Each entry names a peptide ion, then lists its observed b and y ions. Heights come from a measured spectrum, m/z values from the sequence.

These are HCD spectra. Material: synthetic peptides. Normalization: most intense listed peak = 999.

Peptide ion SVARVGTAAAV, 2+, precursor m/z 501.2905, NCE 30
m=118.0863;h=330 y1
m=187.1077;h=100 b2
m=189.1234;h=559 y2
m=260.1605;h=210 y3
m=331.1976;h=120 y4
m=371.7140;h=140 b8²⁺
m=407.2325;h=180 b9²⁺
m=414.2459;h=50 b4
m=442.7511;h=40 b10²⁺
m=513.3143;h=30 b5
m=570.3358;h=40 b6
m=671.3835;h=90 b7
m=742.4206;h=370 b8
m=813.4577;h=999 b9
m=815.4734;h=170 y9
m=884.4948;h=380 b10

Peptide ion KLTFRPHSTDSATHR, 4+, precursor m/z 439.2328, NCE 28
m=156.5926;h=64 y2²⁺
m=175.1190;h=213 y1
m=207.1164;h=213 y3²⁺
m=242.1863;h=42 b2
m=286.1510;h=361 y5²⁺
m=312.1779;h=404 y2
m=395.2121;h=170 b10³⁺
m=413.2256;h=786 y3
m=424.2228;h=149 b11³⁺
m=437.7043;h=106 y8²⁺
m=440.7612;h=42 b7²⁺
m=471.2324;h=85 y12³⁺
m=484.2627;h=234 y4
m=504.9149;h=999 y13³⁺
m=542.6096;h=850 y14³⁺
m=554.7601;h=42 y10²⁺
m=571.2947;h=191 y5
m=592.3146;h=489 b10²⁺
m=635.8306;h=383 b11²⁺
m=671.3491;h=149 b12²⁺
m=686.3217;h=85 y6
m=706.3449;h=149 y12²⁺
m=756.8688;h=128 y13²⁺
m=787.3693;h=64 y7

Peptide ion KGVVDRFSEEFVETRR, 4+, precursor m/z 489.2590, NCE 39
m=166.1137;h=20 y2²⁺
m=175.1190;h=370 y1
m=186.1237;h=20 b2
m=216.6375;h=350 y3²⁺
m=281.1588;h=30 y4²⁺
m=297.1678;h=10 b8³⁺
m=330.6930;h=40 y5²⁺
m=404.2272;h=220 y6²⁺
m=432.2677;h=60 y3
m=468.7485;h=100 y7²⁺
m=485.9161;h=200 y11³⁺
m=499.2875;h=20 b5
m=509.7694;h=20 b9²⁺
m=524.2585;h=50 y12³⁺
m=533.2698;h=30 y8²⁺
m=557.2812;h=140 y13³⁺
m=561.3104;h=110 y4
m=574.2908;h=30 b10²⁺
m=576.7858;h=100 y9²⁺
m=590.3041;h=140 y14³⁺
m=609.3112;h=999 y15³⁺
m=650.3200;h=130 y10²⁺
m=660.3787;h=40 y5
m=807.4471;h=20 y6
m=812.4043;h=10 b14²⁺
m=835.4183;h=100 y13²⁺
m=890.4548;h=70 b15²⁺

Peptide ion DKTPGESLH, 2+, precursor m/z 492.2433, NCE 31
m=156.0768;h=270 y1
m=244.1292;h=460 b2
m=269.1608;h=50 y2
m=320.1585;h=70 y6²⁺
m=345.1768;h=360 b3
m=356.1928;h=40 y3
m=370.6823;h=30 y7²⁺
m=434.7298;h=60 y8²⁺
m=442.2296;h=10 b4
m=485.2354;h=30 y4
m=542.2569;h=100 y5
m=628.2937;h=20 b6
m=639.3097;h=999 y6
m=740.3574;h=360 y7
m=828.4098;h=20 b8

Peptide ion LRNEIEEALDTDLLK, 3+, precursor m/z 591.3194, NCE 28
m=147.1128;h=80 y1
m=257.1426;h=40 b4²⁺
m=260.1969;h=70 y2
m=270.1924;h=20 b2
m=313.6847;h=40 b5²⁺
m=373.2809;h=60 y3
m=378.2060;h=100 b6²⁺
m=384.2354;h=10 b3
m=409.2369;h=110 y7²⁺
m=442.7273;h=180 b7²⁺
m=444.7555;h=20 y8²⁺
m=478.2458;h=190 b8²⁺
m=488.3079;h=70 y4
m=513.2780;h=360 b4
m=534.7878;h=20 b9²⁺
m=589.3555;h=280 y5
m=592.3013;h=20 b10²⁺
m=626.3621;h=400 b5
m=642.8251;h=10 b11²⁺
m=700.3386;h=20 b12²⁺
m=704.3825;h=999 y6
m=755.4046;h=340 b6
m=817.4666;h=579 y7
m=884.4472;h=320 b7
m=888.5037;h=270 y8
m=955.4843;h=400 b8
m=1017.5463;h=160 y9
m=1146.5889;h=70 y10

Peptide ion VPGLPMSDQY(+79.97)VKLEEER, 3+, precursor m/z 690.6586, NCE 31
m=175.1190;h=70 y1
m=197.1284;h=60 b2
m=254.1499;h=140 b3
m=304.1616;h=80 y2
m=367.2340;h=90 b4
m=433.2041;h=40 y3
m=562.2467;h=50 y4
m=573.2656;h=10 y8²⁺
m=637.2949;h=40 y9²⁺
m=675.3308;h=110 y5
m=694.8083;h=40 y10²⁺
m=738.3243;h=180 y11²⁺
m=852.3710;h=999 y13²⁺
m=902.4942;h=50 y7
m=908.9130;h=30 y14²⁺
m=937.4237;h=120 y15²⁺
m=985.9501;h=60 y16²⁺
m=1145.5238;h=30 y8
m=1168.4745;h=10 b10
m=1475.6414;h=30 y11

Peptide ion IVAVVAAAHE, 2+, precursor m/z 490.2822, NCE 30
m=213.1598;h=609 b2
m=284.1969;h=370 b3
m=285.1194;h=420 y2
m=299.1532;h=20 y6²⁺
m=356.1565;h=160 y3
m=383.2653;h=100 b4
m=427.1936;h=130 y4
m=498.2307;h=300 y5
m=597.2991;h=420 y6
m=696.3675;h=220 y7
m=767.4046;h=999 y8
m=866.4730;h=120 y9

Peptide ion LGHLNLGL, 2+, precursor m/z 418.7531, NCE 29
m=132.1019;h=919 y1
m=171.1128;h=230 b2
m=189.1234;h=959 y2
m=268.1530;h=160 b5²⁺
m=308.1717;h=669 b3
m=421.2558;h=260 b4
m=535.2987;h=999 b5
m=648.3828;h=240 b6
m=705.4042;h=579 b7

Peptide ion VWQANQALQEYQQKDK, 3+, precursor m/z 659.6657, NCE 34
m=147.1128;h=309 y1
m=262.1397;h=523 y2
m=286.1550;h=999 b2
m=390.2347;h=452 y3
m=414.2136;h=226 b3
m=485.2507;h=95 b4
m=518.2933;h=500 y4
m=590.3038;h=107 y9²⁺
m=625.8224;h=155 y10²⁺
m=646.3519;h=333 y5
m=689.8517;h=107 y11²⁺
m=727.3522;h=83 b6
m=746.8732;h=297 y12²⁺
m=782.3917;h=571 y13²⁺
m=798.3893;h=83 b7
m=809.4152;h=809 y6
m=846.4210;h=214 y14²⁺
m=938.4578;h=892 y7
m=939.4607;h=274 y15²⁺
m=1066.5164;h=856 y8
m=1179.6005;h=939 y9
m=1250.6376;h=701 y10
m=1378.6962;h=107 y11
m=1492.7390;h=143 y12
m=1563.7761;h=83 y13

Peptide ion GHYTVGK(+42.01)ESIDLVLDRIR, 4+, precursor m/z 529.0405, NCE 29
m=175.1190;h=40 y1
m=195.0876;h=90 b2
m=222.6557;h=40 y3²⁺
m=336.7112;h=20 y5²⁺
m=358.1510;h=90 b3
m=386.2454;h=40 y6²⁺
m=393.2007;h=80 b7²⁺
m=442.7874;h=290 y7²⁺
m=444.3041;h=80 y3
m=457.7220;h=20 b8²⁺
m=459.1987;h=120 b4
m=500.3009;h=500 y8²⁺
m=556.8430;h=270 y9²⁺
m=558.2671;h=130 b5
m=600.3589;h=929 y10²⁺
m=615.2885;h=90 b6
m=664.8802;h=999 y11²⁺
m=672.4152;h=20 y5
m=749.9330;h=70 y12²⁺
m=778.4437;h=120 y13²⁺
m=785.3940;h=80 b7
m=914.4366;h=30 b8

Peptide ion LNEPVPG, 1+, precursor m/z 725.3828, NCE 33
m=173.0921;h=999 y2
m=228.1343;h=579 b2
m=272.1605;h=30 y3
m=357.1768;h=410 b3
m=369.2133;h=80 y4
m=454.2296;h=190 b4
m=553.2980;h=170 b5